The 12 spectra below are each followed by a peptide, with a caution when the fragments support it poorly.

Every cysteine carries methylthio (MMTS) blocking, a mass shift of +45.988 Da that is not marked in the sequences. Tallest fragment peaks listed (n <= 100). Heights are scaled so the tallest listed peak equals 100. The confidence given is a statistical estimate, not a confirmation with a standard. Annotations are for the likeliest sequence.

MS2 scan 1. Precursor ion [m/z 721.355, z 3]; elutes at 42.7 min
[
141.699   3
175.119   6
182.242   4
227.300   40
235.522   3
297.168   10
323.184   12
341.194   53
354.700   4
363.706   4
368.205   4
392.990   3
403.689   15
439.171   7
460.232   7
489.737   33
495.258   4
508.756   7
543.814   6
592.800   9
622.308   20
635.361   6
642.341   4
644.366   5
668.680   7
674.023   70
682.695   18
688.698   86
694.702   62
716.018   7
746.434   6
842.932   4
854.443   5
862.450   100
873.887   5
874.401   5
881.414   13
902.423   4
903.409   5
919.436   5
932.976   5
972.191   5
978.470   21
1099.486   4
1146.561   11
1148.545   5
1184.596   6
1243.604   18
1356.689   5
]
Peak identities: y1 at 175.119; b3-H3PO4 at 341.194; b6-H3PO4++ at 354.700; int. PNR at 368.205; b6++ at 403.689; b3 at 439.171; b7++ at 460.232; y9++ at 489.737; b8++ at 508.756; b10-H3PO4++ at 543.814; b10++ at 592.800; y12++ at 622.308; parent-H3PO4+++ at 688.698; y16++ at 862.450; y8 at 881.414; b7-NH3 at 902.423; y9 at 978.470; y11 at 1146.561; b10 at 1184.596; y12 at 1243.604; y13 at 1356.689
Plausible peptides:
1. RTT[+79.9663]PNRLPPAPPQSGSSYR 0.85
2. something unlisted 0.15
Formula: C89H145N30O31P

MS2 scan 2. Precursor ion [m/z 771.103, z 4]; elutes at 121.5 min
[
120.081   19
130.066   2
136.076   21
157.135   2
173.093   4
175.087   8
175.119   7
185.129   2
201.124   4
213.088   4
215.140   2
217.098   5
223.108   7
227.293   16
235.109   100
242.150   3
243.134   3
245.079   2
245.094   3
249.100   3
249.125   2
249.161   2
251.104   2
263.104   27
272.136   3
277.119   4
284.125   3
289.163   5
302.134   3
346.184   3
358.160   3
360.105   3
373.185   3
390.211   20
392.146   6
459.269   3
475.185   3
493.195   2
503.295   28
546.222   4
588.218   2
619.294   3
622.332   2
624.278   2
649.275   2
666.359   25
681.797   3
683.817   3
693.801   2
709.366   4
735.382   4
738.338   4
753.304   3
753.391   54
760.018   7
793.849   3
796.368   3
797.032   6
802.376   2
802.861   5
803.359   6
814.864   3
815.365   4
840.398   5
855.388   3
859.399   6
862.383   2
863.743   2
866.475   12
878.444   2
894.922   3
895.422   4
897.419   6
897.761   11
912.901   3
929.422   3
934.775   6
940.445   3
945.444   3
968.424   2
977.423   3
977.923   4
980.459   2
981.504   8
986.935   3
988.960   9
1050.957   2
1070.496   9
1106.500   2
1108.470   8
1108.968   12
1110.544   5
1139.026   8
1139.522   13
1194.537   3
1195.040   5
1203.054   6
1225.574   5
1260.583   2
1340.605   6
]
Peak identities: immonium F at 120.081; immonium Y at 136.076; int. AI-CO at 157.135; int. TA at 173.093; y1 at 175.119; int. AI at 185.129; int. IS at 201.124; int. LT at 215.140; int. YS-CO at 223.108; a2 at 235.109; int. IQ at 242.150; int. DE at 245.079; b2-H2O at 245.094; int. FE-CO at 249.125; int. YS at 251.104; b2 at 263.104; y2-NH3 at 272.136; int. FE at 277.119; int. ETA-H2O at 284.125; y2 at 289.163; int. ETA at 302.134; int. EDI at 358.160; int. DDE at 360.105; y3-NH3 at 373.185; y3 at 390.211; b3 at 392.146; b4-H2O at 475.185; b4 at 493.195; y4 at 503.295; b5-H2O at 546.222; y5 at 666.359; y6-H2O at 735.382; y6 at 753.391; y13-H2O++ at 793.849; y20+++ at 802.376; y13++ at 802.861; y13++ iso1 at 803.359; b14++ at 814.864; b14++ iso1 at 815.365; y14++ at 859.399; y22+++ at 863.743; y7 at 866.475; y15++ at 894.922; y15++ iso1 at 895.422; y23+++ at 897.419; y23+++ iso1 at 897.761; y24+++ at 940.445; y16++ at 945.444; b17-H2O++ at 977.423; b17-NH3++ at 977.923; y8 at 981.504; y17++ at 988.960; b18++ at 1050.957; y18++ at 1070.496; b19++ at 1108.470; b19++ iso1 at 1108.968; y9 at 1110.544; y19++ at 1139.026; y19++ iso1 at 1139.522; y20-NH3++ at 1194.537; y20-NH3++ iso1 at 1195.040; y20++ at 1203.054; y10 at 1225.574; y11 at 1340.605
Plausible peptides:
1. DFETAIQHYSTAIEIDDEDISYLTNR with a sodium ion in place of a proton (+21.982 Da); the site is not settled 0.90

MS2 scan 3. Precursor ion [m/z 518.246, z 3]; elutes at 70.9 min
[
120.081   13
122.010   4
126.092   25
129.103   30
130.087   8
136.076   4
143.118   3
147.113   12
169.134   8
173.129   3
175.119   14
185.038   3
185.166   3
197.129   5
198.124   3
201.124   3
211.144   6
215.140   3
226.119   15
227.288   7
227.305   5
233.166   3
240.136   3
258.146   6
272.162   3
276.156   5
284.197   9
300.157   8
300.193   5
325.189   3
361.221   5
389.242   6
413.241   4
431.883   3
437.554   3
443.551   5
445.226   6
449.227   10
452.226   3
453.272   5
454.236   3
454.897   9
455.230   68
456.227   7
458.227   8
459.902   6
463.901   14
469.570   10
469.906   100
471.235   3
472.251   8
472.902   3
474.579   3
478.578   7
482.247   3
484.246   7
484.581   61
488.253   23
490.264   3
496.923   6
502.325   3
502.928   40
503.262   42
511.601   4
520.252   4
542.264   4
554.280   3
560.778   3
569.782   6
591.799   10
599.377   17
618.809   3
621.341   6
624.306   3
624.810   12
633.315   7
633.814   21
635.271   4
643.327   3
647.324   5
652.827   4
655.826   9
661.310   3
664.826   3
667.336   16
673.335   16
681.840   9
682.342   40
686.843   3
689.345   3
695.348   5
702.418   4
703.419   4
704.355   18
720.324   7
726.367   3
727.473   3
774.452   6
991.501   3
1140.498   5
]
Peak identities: immonium K(ac)-NH3 at 126.092; y1-H2O at 129.103; y1-NH3 at 130.087; immonium K(ac) at 143.118; y1 at 147.113; y2-H2O at 258.146; y2 at 276.156; b2 at 284.197; y5++ at 300.193; y3 at 389.242; b3 at 413.241; y4 at 502.325; y5 at 599.377; y10++ at 635.271; y11++ at 720.324; y6 at 727.473; y8 at 991.501; y9 at 1140.498
Plausible peptides:
1. LK[+42.0106]ECCDKPLLEK 0.40
2. something unlisted 0.60

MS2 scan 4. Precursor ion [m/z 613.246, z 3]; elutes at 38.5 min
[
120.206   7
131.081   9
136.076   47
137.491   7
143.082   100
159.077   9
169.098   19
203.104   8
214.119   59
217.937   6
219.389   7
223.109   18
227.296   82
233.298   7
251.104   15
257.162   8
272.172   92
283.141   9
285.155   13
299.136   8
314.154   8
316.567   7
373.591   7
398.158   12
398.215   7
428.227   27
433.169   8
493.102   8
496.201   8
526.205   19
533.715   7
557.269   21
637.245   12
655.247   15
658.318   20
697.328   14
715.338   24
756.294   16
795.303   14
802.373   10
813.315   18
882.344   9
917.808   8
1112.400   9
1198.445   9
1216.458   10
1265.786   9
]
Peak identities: int. AS-CO at 131.081; immonium Y at 136.076; b2 at 143.082; int. AS at 159.077; b3 at 214.119; int. SY-CO at 223.109; int. SY at 251.104; a4 at 257.162; y2 at 272.172; b4 at 285.155; y7-H2O++ at 398.158; y4-H3PO4 at 428.227; y4 at 526.205; y5-H3PO4 at 557.269; y5 at 655.247; y6-H3PO4 at 658.318; y7-H3PO4 at 715.338; y6 at 756.294; y7-H2O at 795.303; y8-H3PO4 at 802.373; y7 at 813.315; y8-H2O at 882.344; y10-NH3 at 1112.400; y11-H2O at 1198.445; y11 at 1216.458
Plausible peptides:
1. AAAASSYSDNSGTESS[+79.9663]PR 0.95
Formula: C69H109N22O35P

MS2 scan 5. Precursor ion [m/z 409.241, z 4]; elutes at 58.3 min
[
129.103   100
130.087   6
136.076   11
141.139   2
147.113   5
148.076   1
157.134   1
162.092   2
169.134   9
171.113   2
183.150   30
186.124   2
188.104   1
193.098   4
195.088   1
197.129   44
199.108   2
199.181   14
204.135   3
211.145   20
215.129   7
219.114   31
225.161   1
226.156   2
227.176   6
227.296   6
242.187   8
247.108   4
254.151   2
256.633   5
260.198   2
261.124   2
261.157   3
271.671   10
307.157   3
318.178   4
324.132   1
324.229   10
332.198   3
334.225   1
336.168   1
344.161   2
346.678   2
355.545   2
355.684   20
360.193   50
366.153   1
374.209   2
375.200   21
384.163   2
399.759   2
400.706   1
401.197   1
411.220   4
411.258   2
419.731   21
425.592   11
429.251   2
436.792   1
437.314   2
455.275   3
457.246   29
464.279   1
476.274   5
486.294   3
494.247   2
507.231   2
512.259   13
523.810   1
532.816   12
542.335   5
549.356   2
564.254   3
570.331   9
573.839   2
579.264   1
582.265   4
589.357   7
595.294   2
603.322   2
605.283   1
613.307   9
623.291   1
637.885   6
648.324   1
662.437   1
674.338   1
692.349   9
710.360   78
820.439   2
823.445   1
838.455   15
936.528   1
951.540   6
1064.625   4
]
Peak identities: y1-H2O at 129.103; y1-NH3 at 130.087; immonium Y at 136.076; y1 at 147.113; a2 at 169.134; int. PT-CO at 171.113; int. PI-CO at 183.150; y2-H2O at 186.124; y5++ at 188.104; int. HG at 195.088; b2 at 197.129; int. PT at 199.108; int. II-CO at 199.181; y2 at 204.135; int. PI at 211.145; int. KP at 226.156; int. II at 227.176; int. IK at 242.187; y6++ at 256.633; int. YP at 261.124; y3 at 261.157; y7++ at 307.157; y4 at 318.178; int. PII at 324.229; a3 at 332.198; int. PTH at 336.168; y8-H2O++ at 346.678; y11+++ at 355.545; y8++ at 355.684; b3 at 360.193; int. YPI at 374.209; y5 at 375.200; y9-NH3++ at 411.220; y9++ at 419.731; y13+++ at 425.592; a4 at 429.251; int. PIII at 437.314; b4 at 457.246; y10++ at 476.274; int. PTHGGG at 507.231; y6 at 512.259; y11-H2O++ at 523.810; y11++ at 532.816; a5 at 542.335; b5 at 570.331; y12++ at 589.357; y7-H2O at 595.294; y7 at 613.307; y13++ at 637.885; y8-H2O at 692.349; y8 at 710.360; y9-H2O at 820.439; y9 at 838.455; y10 at 951.540; y11 at 1064.625
Plausible peptides:
1. [+26.0157]-IGYPIIIKPTHGGGGK 0.90

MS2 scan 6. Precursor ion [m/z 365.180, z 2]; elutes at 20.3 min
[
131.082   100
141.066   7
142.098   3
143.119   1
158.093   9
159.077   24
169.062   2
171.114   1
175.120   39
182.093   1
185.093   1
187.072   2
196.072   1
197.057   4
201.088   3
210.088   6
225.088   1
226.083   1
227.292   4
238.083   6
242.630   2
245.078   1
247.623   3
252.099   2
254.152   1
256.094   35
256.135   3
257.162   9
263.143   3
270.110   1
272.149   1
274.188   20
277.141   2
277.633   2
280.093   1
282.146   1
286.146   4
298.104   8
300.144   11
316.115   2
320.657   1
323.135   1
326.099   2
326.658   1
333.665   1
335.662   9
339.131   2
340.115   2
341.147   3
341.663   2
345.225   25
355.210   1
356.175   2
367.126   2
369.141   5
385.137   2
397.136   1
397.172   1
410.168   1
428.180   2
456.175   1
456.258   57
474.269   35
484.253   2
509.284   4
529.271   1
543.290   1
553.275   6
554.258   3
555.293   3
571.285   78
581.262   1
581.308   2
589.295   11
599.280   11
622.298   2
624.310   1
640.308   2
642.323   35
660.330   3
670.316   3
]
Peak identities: a2 at 131.082; b2-H2O at 141.066; int. AV-CO at 143.119; y1-NH3 at 158.093; b2 at 159.077; int. AD[-18.0106] at 169.062; int. AV at 171.114; y1 at 175.120; int. EA at 201.088; b3-H2O at 238.083; b3 at 256.094; y2-NH3 at 257.162; y2 at 274.188; y5-H2O++ at 277.141; y5-NH3++ at 277.633; int. AD[-18.0106]E-H2O at 280.093; y5++ at 286.146; int. AD[-18.0106]E at 298.104; y3 at 345.225; parent-H2O++ at 356.175; b4-H2O at 367.126; int. AD[-18.0106]EA at 369.141; b4 at 385.137; int. D[-18.0106]EAV at 397.172; a5 at 428.180; b5 at 456.175; y4-H2O at 456.258; y4 at 474.269; y5-H2O at 553.275; y5-NH3 at 554.258; y5 at 571.285; y6-H2O at 624.310; y6 at 642.323
Plausible peptides:
1. SAD[-18.0106]EAVR 0.90
Formula: C29H48N10O12

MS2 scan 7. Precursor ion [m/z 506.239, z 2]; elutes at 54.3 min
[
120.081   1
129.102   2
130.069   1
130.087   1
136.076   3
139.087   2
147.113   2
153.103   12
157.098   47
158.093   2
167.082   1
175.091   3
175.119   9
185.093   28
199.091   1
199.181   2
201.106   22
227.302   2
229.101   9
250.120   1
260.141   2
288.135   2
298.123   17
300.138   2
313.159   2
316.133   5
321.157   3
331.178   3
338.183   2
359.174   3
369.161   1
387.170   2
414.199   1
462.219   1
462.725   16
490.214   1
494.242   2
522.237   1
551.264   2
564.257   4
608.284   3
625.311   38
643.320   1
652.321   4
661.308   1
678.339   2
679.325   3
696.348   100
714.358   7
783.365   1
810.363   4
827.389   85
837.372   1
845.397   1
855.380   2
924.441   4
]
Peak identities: immonium F at 120.081; immonium Y at 136.076; a2 at 157.098; y1-NH3 at 158.093; b2-H2O at 167.082; y1 at 175.119; b2 at 185.093; int. PM-CO at 201.106; int. PM at 229.101; a3 at 288.135; b3-H2O at 298.123; int. PMA at 300.138; y5++ at 313.159; b3 at 316.133; y2-NH3 at 321.157; y2 at 338.183; a4 at 359.174; b4-H2O at 369.161; b4 at 387.170; y7++ at 414.199; y8++ at 462.725; y4-NH3 at 551.264; y5-NH3 at 608.284; y5 at 625.311; y6-H2O at 678.339; y6-NH3 at 679.325; y6 at 696.348; y7-NH3 at 810.363; y7 at 827.389; y8 at 924.441
Plausible peptides:
1. SPMAGT[-18.0106]FYR 0.85
2. something unlisted 0.15
Formula: C46H66N12O12S

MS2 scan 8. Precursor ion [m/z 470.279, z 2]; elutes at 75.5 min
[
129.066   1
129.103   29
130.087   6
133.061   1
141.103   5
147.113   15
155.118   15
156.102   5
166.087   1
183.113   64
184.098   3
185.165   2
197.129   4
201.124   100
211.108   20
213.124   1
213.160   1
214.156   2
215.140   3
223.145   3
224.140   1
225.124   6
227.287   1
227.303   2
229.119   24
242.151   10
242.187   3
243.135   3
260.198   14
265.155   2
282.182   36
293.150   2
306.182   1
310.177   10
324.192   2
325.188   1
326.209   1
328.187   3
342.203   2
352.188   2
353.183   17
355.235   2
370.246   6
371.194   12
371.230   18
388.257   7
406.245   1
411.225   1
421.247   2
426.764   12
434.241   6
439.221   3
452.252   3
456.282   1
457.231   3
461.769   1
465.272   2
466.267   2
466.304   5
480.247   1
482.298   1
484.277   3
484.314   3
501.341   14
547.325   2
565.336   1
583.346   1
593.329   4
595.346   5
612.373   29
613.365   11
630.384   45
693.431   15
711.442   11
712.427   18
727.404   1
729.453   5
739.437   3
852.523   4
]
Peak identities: y1-H2O at 129.103; y1-NH3 at 130.087; y1 at 147.113; a2 at 183.113; int. IV-CO at 185.165; int. VE-CO at 201.124; b2 at 211.108; int. IV at 213.160; int. LQ-CO at 214.156; int. EL-CO at 215.140; int. EL-H2O at 225.124; int. VE at 229.119; int. LQ at 242.151; y2-H2O at 242.187; int. EL at 243.135; y2 at 260.198; a3 at 282.182; b3 at 310.177; int. IVE-H2O at 324.192; int. IVE at 342.203; int. ELQ-H2O at 353.183; int. LQL at 355.235; y3-H2O at 370.246; int. ELQ at 371.194; y3-NH3 at 371.230; y3 at 388.257; a4 at 411.225; b4 at 439.221; parent-NH3++ at 461.769; int. ELQL at 484.277; y4-NH3 at 484.314; y4 at 501.341; y5-H2O at 612.373; y5 at 630.384; y6-H2O at 711.442; y6-NH3 at 712.427; y6 at 729.453
Plausible peptides:
1. D[-18.0106]IVELQLK 0.85
2. something unlisted 0.15
Formula: C43H74N10O13

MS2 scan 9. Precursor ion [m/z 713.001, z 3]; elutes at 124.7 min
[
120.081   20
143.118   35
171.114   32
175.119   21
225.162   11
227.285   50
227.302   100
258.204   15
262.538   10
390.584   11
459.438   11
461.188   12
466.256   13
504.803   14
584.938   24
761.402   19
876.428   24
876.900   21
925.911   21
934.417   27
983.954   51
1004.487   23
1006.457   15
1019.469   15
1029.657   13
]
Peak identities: a2 at 143.118; b2 at 171.114; y1 at 175.119; y6 at 761.402; y7 at 876.428; y15++ at 876.900; y16-NH3++ at 925.911; y16++ at 934.417; y17++ at 983.954; y8 at 1004.487; y18++ at 1019.469
Plausible peptides:
1. VAVDGQPESIVQDIENMVR plus a calcium ion in place of two protons (+37.947 Da), site not determined 0.40
2. something unlisted 0.60

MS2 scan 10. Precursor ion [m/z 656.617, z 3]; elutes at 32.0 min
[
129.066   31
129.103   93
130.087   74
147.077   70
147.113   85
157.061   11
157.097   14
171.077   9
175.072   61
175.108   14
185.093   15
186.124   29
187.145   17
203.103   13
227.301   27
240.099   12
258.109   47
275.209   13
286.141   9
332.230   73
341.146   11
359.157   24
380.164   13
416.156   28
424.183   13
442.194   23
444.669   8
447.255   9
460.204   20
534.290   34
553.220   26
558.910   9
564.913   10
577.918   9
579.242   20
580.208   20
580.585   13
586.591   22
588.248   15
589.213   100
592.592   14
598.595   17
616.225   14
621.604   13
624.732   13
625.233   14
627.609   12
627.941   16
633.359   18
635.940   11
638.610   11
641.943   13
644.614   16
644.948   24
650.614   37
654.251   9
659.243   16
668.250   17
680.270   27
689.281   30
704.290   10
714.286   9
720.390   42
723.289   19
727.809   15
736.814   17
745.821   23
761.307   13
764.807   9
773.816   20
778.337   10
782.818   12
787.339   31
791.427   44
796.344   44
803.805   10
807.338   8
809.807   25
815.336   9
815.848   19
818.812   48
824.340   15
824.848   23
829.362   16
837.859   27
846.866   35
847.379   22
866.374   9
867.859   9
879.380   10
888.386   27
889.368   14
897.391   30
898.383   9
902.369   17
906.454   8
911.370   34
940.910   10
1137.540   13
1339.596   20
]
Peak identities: y1-H2O at 129.103; y1-NH3 at 130.087; a2 at 147.077; y1 at 147.113; b2-H2O at 157.061; b2 at 175.072; int. TT-CO at 175.108; int. TT-H2O at 185.093; int. GK at 186.124; int. TT at 203.103; b3-H2O at 258.109; y2 at 275.209; y3 at 332.230; b4-H2O at 359.157; y4 at 447.255; b5-H2O at 460.204; y5 at 534.290; y17+++ at 564.913; y18+++ at 598.595; y19+++ at 627.609; y19+++ iso1 at 627.941; y6 at 633.359; parent-H2O+++ at 650.614; y14-H2O++ at 680.270; y14++ at 689.281; y7 at 720.390; y15-H2O++ at 736.814; y15++ at 745.821; y16-H2O++ at 787.339; y8 at 791.427; y16++ at 796.344; y17-H2O++ at 837.859; y17++ at 846.866; y18-H2O++ at 888.386; y18++ at 897.391; b19-H2O++ at 902.369; y9 at 906.454; b19++ at 911.370; y19++ at 940.910; y12 at 1137.540
Plausible peptides:
1. SSTTTISDGSSDASVSDGKK + a calcium ion in place of two protons (+37.947 Da) (site open) 0.90

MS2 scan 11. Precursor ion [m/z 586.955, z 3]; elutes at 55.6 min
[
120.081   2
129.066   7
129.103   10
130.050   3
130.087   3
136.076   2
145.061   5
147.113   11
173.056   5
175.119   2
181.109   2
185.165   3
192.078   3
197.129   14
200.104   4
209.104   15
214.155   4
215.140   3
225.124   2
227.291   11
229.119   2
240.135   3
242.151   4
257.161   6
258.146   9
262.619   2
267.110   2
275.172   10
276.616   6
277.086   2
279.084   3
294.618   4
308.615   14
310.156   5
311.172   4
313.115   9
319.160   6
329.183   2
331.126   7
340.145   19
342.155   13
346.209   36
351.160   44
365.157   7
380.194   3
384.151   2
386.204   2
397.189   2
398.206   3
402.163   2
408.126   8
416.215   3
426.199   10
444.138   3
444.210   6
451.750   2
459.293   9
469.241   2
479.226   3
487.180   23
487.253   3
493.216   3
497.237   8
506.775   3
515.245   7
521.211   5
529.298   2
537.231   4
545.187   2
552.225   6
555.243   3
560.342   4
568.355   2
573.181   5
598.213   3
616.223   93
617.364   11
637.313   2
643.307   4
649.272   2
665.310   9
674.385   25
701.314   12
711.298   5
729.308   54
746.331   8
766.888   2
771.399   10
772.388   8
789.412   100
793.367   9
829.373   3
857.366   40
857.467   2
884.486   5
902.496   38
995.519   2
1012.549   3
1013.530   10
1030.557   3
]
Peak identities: y1-H2O at 129.103; y1-NH3 at 130.087; int. N[+0.9840]G-CO at 145.061; y1 at 147.113; int. N[+0.9840]G at 173.056; a2 at 181.109; int. TI-H2O at 197.129; int. AQ at 200.104; b2 at 209.104; int. IQ-CO at 214.155; int. TI at 215.140; int. IN[+0.9840] at 229.119; int. IQ at 242.151; y2-H2O at 257.161; y2-NH3 at 258.146; y2 at 275.172; int. M[+15.9949]E at 277.086; int. MM[+15.9949] at 279.084; b5++ at 308.615; y3-NH3 at 329.183; int. N[+0.9840]GGT at 331.126; b3 at 340.145; y3 at 346.209; b6++ at 365.157; y8-H2O++ at 386.204; int. MM[+15.9949]E at 408.126; y9++ at 451.750; y4 at 459.293; b4 at 487.180; y10-H2O++ at 506.775; int. MM[+15.9949]EI at 521.211; int. HMM[+15.9949]E at 545.187; b5-CH4SO at 552.225; y5 at 560.342; b5-H2O at 598.213; b5 at 616.223; y6 at 617.364; b6-CH4SO at 665.310; y7 at 674.385; a6 at 701.314; b6-H2O at 711.298; b6 at 729.308; y8-H2O at 771.399; y8-NH3 at 772.388; y8 at 789.412; b7-CH4SO at 793.367; a7 at 829.373; b7 at 857.366; y9-H2O at 884.486; y9 at 902.496; y10-H2O at 1012.549; y10-NH3 at 1013.530; y10 at 1030.557
Plausible peptides:
1. AHMM[+15.9949]EIQIN[+0.9840]GGTIAQK 0.95
Formula: C73H123N21O25S2

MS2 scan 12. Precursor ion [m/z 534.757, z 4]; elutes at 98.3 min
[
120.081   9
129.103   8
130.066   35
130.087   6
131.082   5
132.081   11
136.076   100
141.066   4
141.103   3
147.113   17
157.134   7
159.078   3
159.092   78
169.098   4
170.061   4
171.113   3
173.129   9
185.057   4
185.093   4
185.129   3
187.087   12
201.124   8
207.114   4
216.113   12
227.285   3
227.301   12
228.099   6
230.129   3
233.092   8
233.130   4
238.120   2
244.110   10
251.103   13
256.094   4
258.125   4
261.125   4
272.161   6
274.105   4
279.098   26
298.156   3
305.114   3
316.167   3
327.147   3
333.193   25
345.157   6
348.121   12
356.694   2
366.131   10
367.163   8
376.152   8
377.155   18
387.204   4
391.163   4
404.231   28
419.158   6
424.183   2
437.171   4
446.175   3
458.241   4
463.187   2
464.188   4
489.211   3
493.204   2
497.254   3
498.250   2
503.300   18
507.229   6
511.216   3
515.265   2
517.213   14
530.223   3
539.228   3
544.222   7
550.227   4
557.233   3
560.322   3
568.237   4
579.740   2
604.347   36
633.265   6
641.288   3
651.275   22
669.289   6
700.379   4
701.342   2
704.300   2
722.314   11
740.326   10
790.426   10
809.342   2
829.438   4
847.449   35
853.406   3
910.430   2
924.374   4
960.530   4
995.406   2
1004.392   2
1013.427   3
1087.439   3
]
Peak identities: nothing assigned
Plausible peptides: unidentified

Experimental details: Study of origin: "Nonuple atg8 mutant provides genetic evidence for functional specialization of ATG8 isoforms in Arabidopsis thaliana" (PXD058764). Origin (species): Arabidopsis thaliana. Conditions of this sample: strain: Col-0; material: seedlings, 7-day-old; extract: streptavidin pull-down of biotinylated proteins, on-bead trypsin digest. Protein digestion was performed with trypsin. Run on Orbitrap Exploris 480, fragmented with HCD.